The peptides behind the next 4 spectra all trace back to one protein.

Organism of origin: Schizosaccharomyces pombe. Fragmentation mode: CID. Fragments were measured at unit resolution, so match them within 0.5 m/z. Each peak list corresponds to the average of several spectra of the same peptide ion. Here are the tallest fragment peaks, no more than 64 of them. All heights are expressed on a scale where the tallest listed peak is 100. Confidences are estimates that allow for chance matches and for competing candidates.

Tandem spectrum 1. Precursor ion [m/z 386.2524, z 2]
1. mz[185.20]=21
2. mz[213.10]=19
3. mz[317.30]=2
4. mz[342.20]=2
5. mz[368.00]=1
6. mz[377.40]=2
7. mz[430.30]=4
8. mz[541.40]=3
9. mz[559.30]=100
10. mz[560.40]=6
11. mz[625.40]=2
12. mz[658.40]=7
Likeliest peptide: LVEIGIK [99%]
Assigned peaks: 317.30 y3+; 430.30 y4+; 559.30 y5+; 658.40 y6+; 213.10 b2+; 342.20 b3+; 625.40 b6+; 541.40 y5-H2O+; 185.20 a2+; 377.40 prec-H2O++; 560.40 y5+ isotope

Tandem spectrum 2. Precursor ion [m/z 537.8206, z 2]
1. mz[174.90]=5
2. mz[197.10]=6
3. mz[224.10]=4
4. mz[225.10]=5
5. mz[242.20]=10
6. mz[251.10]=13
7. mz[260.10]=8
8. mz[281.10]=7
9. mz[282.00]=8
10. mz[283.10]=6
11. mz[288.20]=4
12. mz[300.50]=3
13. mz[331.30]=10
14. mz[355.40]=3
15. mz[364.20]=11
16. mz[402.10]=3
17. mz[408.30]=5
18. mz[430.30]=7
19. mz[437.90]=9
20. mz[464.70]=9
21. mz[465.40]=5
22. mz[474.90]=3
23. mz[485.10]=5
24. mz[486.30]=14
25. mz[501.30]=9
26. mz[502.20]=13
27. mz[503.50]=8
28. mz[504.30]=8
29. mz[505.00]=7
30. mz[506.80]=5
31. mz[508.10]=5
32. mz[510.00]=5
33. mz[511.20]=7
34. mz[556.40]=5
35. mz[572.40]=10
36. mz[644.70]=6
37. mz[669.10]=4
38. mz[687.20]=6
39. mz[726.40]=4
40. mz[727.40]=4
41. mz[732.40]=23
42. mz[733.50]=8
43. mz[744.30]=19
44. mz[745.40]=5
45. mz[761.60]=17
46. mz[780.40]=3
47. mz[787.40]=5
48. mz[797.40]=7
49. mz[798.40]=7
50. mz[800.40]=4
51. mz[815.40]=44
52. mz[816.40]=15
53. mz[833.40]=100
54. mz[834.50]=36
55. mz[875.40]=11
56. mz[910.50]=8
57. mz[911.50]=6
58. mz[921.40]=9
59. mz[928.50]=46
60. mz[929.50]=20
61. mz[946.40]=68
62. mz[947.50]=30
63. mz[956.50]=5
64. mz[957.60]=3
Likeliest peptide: KLTC(cam)AAVAIK [99%]
Assigned peaks: 260.10 y2+; 331.30 y3+; 430.30 y4+; 501.30 y5+; 251.10 y5++; 572.40 y6+; 732.40 y7+; 833.40 y8+; 946.40 y9+; 242.20 b2+; 744.30 b7+; 815.40 b8+; 928.50 b9+; 224.10 b2-H2O+; 225.10 b2-NH3+; 486.30 b4-NH3+; 726.40 b7-H2O+; 727.40 b7-NH3+; 797.40 b8-H2O+; 798.40 b8-NH3+; 910.50 b9-H2O+; 787.40 a8+; 464.70 b9++ or y9-H2O++; 733.50 y7+ isotope; 745.40 b7+ isotope; 834.50 y8+ isotope; 947.50 y9+ isotope

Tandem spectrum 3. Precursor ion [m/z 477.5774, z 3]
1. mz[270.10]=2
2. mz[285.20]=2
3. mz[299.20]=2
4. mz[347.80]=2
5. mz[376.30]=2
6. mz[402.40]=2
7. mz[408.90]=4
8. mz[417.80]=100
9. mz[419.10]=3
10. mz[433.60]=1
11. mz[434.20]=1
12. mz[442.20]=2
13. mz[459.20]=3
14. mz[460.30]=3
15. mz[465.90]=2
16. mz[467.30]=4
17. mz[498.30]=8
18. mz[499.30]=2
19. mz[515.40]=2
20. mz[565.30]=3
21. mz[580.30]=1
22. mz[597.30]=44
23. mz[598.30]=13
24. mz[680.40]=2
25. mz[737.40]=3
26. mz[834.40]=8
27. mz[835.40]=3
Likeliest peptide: NHFVVPGDYNLR [99%]
Assigned peaks: 402.40 y3+; 565.30 y4+; 680.40 y5+; 737.40 y6+; 834.40 y7+; 417.80 y7++; 467.30 y8++; 498.30 b4+; 597.30 b5+; 299.20 b5++; 347.80 b6++; 408.90 y7-H2O++; 499.30 b4+ isotope; 598.30 b5+ isotope; 835.40 y7+ isotope

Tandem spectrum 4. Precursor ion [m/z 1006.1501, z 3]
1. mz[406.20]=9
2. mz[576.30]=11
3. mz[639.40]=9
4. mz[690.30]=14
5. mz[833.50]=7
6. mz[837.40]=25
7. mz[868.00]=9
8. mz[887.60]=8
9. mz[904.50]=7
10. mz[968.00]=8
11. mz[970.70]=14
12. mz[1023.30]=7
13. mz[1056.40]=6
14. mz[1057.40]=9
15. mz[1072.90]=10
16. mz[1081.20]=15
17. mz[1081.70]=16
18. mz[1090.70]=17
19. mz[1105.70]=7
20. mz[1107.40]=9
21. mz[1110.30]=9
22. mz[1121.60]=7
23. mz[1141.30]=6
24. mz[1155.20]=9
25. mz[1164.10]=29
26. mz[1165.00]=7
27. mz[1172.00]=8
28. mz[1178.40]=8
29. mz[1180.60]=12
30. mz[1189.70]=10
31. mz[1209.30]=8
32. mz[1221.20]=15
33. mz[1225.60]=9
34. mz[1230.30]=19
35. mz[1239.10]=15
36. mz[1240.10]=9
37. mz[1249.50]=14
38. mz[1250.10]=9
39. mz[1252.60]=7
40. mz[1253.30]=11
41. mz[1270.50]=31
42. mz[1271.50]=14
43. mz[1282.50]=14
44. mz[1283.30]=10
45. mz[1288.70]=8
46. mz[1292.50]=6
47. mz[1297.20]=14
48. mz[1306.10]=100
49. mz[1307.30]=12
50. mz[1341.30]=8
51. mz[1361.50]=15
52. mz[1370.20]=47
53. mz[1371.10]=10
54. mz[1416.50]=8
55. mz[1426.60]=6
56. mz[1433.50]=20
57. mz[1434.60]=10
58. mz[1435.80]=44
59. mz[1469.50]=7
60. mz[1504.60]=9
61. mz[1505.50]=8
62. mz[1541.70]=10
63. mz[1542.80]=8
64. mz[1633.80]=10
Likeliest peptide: QIQGLVDSNTTLYAETGDSWFNGLQMK [99%]
Assigned peaks: 406.20 y3+; 576.30 y5+; 690.30 y6+; 837.40 y7+; 1225.60 y10+; 1282.50 y11+; 1189.70 y21++; 1239.10 y22++; 639.40 b6+; 1056.40 b10+; 1270.50 b12+; 1504.60 b14+; 1633.80 b15+; 868.00 b16++; 1090.70 b20++; 1164.10 b21++; 1221.20 b22++; 1249.50 b23++; 1306.10 b24++; 1370.20 b25++; 1435.80 b26++; 1180.60 y21-H2O++; 1252.60 b12-H2O+; 887.60 b17-H2O++; 1081.70 b20-H2O++; 1155.20 b21-H2O++; 1297.20 b24-H2O++; 1426.60 b26-H2O++; 1271.50 b12+ isotope; 1283.30 y11+ isotope; 1505.50 b14+ isotope

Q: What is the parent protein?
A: Probable pyruvate decarboxylase Pdc101 (pdc101, Q92345).

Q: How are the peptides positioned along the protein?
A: LVEIGIK (19-25), NHFVVPGDYNLR (26-37), KLTCAAVAIK (136-145), QIQGLVDSNTTLYAETGDSWFNGLQMK (379-405).

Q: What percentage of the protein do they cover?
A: Coverage: 56 of 569 residues, 10%.